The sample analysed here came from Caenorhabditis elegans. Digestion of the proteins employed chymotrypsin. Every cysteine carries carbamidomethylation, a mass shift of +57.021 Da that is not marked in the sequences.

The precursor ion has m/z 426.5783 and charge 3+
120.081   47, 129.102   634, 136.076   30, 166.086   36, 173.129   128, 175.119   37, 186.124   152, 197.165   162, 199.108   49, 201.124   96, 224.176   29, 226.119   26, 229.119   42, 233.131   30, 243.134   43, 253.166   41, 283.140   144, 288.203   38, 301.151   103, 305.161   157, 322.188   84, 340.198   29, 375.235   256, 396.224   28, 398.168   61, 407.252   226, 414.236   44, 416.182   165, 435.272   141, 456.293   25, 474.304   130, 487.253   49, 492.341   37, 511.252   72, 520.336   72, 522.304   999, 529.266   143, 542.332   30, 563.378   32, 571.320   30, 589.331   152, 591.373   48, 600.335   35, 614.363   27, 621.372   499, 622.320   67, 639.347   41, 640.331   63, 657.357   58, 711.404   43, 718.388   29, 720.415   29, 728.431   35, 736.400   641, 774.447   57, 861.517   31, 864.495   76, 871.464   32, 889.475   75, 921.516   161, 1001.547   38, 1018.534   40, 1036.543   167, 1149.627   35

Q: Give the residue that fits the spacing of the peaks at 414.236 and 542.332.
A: Gap: 128.096 | Match: lysine (K) | Residue mass: 128.095

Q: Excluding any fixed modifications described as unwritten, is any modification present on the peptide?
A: No, nothing to report.

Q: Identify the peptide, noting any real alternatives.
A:
1. KIDGKDVSIRF (very strong)

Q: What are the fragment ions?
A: 120.081 (immonium F) | 166.086 (y1) | 173.129 (internal-SI-CO) | 186.124 (internal-GK) | 199.108 (b4-NH3++) | 201.124 (internal-SI) | 224.176 (b2-H2O) | 229.119 (internal-ID) | 301.151 (internal-DGK) | 305.161 (y2-NH3) | 322.188 (y2) | 396.224 (b4-H2O) | 414.236 (b4) | 435.272 (y3) | 456.293 (internal-VSIR) | 522.304 (y4) | 542.332 (b5) | 621.372 (y5) | 639.347 (b6-H2O) | 640.331 (b6-NH3) | 657.357 (b6) | 718.388 (y6-H2O) | 736.400 (y6) | 864.495 (y7) | 921.516 (y8) | 1018.534 (y9-H2O) | 1036.543 (y9) | 1149.627 (y10)

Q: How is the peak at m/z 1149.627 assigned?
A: The m/z 1149.627 peak is y10, meaning the last 10 residues (IDGKDVSIRF), charge 1+.

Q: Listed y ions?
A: y1, y2, y3, y4, y5, y6, y7, y8, y9 and y10.

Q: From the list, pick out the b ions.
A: b4, b5 and b6.

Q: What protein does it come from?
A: Methylcrotonoyl-CoA carboxylase subunit alpha, mitochondrial (mccc-1, O45430), residues 512 to 522.